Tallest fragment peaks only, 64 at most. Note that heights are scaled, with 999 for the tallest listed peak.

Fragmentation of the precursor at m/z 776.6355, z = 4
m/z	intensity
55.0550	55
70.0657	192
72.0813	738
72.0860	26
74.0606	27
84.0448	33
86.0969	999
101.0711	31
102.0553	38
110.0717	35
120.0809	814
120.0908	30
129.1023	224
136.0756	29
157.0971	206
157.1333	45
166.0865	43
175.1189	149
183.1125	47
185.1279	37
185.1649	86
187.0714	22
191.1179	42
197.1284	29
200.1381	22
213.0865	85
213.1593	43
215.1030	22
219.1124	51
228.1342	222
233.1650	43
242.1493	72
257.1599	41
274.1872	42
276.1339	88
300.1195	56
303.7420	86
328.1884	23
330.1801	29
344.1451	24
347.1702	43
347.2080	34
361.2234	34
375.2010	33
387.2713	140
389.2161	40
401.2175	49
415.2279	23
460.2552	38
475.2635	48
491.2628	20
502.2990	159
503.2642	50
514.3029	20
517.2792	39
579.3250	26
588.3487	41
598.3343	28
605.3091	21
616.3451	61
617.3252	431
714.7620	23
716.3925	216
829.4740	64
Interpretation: GVAFGALFPDSPDTMHQVGEFALVDDLVR
Confidence: probable, 90%
Mods: none
Chemical formula: C140H211N35O43S
Share of listed intensity explained: 89%
Cleavages seen: 12 of 28
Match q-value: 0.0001
Taxon: Fructobacillus tropaeoli
Measured neutral mass: 3102.513 Da
Order not shown by the fragments: G1-V2, G5-A6, F8-A22
Interpreted peaks: imm(P) at 70.07, imm(V) at 72.08, imm(T) at 74.06, imm(E-18) at 84.04, imm(L/I) at 86.10, imm(Q) at 101.07, imm(E) at 102.06, imm(H) at 110.07, imm(F) at 120.08, a2 at 129.10, b2 at 157.10, int. AL-28 at 157.13, y1 at 175.12, int. AL at 185.13, int. LV-28 at 185.16, int. GE at 187.07, int. AF-28 at 191.12, a3 at 200.14, int. PD at 213.09, int. LV at 213.16, int. VD at 215.10, int. AF at 219.11, b3 at 228.13, int. GAL at 242.15, y2-17 at 257.16, y2 at 274.19, int. AFG at 276.13, int. PDS at 300.12, int. LVD at 328.19, int. DDL at 344.15, int. AFGA at 347.17, a4 at 347.21, b4 at 375.20, y3 at 387.27, int. FGAL at 389.22, a6 at 475.26, y4 at 502.30, b6 at 503.26, a7 at 588.35, b7-18 at 598.33, b7 at 616.35, y5 at 617.33, y6 at 716.39, y7 at 829.47

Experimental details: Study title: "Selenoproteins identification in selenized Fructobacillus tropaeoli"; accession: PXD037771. The biological material was derived from Fructobacillus tropaeoli. The digest was prepared with trypsin. Peptides were fragmented with HCD and the spectra were recorded on Q Exactive HF.